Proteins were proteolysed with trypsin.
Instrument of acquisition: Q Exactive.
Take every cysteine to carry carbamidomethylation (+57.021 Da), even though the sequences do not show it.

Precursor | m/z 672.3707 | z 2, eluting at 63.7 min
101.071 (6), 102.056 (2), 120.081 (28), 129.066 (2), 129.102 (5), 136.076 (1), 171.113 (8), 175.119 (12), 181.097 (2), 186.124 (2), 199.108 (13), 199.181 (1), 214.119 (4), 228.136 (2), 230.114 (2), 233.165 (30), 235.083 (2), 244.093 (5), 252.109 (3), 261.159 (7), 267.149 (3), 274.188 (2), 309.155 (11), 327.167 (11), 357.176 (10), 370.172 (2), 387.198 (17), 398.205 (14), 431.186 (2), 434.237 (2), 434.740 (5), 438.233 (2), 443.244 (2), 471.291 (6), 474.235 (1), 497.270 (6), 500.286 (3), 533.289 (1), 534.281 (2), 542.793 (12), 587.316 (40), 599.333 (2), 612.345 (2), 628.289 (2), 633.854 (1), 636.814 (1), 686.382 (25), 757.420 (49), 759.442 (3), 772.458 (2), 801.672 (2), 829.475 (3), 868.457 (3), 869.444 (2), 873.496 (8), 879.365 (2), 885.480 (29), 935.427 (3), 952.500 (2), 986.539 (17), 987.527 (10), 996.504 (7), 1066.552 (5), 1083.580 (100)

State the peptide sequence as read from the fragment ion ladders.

Precursor m/z = 672.3707, charge = 2+, neutral mass = 1342.727 Da.

y ladder, starting at 19.018 for water plus a proton, read from the C-terminus:
y1 175.119: +156.101 = R
y3 387.198: +212.079 = a gap that could be D + P
y4 500.286: +113.088 = L/I
y ion 686.382: +186.096 = a gap that could be W, or S + V
y ion 885.480: +199.098 = a gap that could be A + Q
y ion 986.539: +101.059 = T
y ion 1083.580: +97.041 = P
The gap from the last y ion to the whole peptide (MH+) is 260.15, which corresponds to a gap that could be F + L/I

With a proton (1.007) as the starting point, the b ladder from the N-terminus reads:
b2 261.159: +260.152 = a gap that could be F + L/I
b ion 587.316: +326.157 = a gap, left open
b ion 757.420: +170.104 = a gap that could be A + V, or G + L/I

b 587.316 plus y 885.480 differs from the neutral mass plus two protons by 128.05 = Q
b 587.316 plus y 686.382 differs from the neutral mass plus two protons by 71.04 = A
b 757.420 plus y 686.382 differs from the neutral mass plus two protons by 99.06 = V
b 757.420 plus y 500.286 differs from the neutral mass plus two protons by 87.04 = S

Putting the steps together: (260.152 Da)PTQAVSL(212.079 Da)R. This is not a full sequence. L stands for leucine or isoleucine, which have the same mass.

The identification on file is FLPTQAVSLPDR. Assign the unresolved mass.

The gap of 260.152 is FL, calculated 260.152.
The gap of 212.079 is PD, calculated 212.080.
Whole peptide: calculated 1342.725 Da, measured 1342.727.

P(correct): 99%
Fragment matches:
175.119 → y1
387.198 → y3
500.286 → y4
686.382 → y6
885.480 → y8
443.244 → y8++
986.539 → y9
1083.580 → y10
261.159 → b2
587.316 → b5
757.420 → b7
370.172 → y3-NH3
868.457 → y8-NH3
434.237 → y8-H2O++
1066.552 → y10-NH3
533.289 → y10-H2O++
233.165 → a2
171.113 → int. AV
181.097 → int. PT-H2O
199.108 → int. PT
230.114 → int. TQ
309.155 → int. PTQ-H2O
327.167 → int. PTQ
398.205 → int. PTQA
497.270 → int. PTQAV
101.071 → imm Q
120.081 → imm F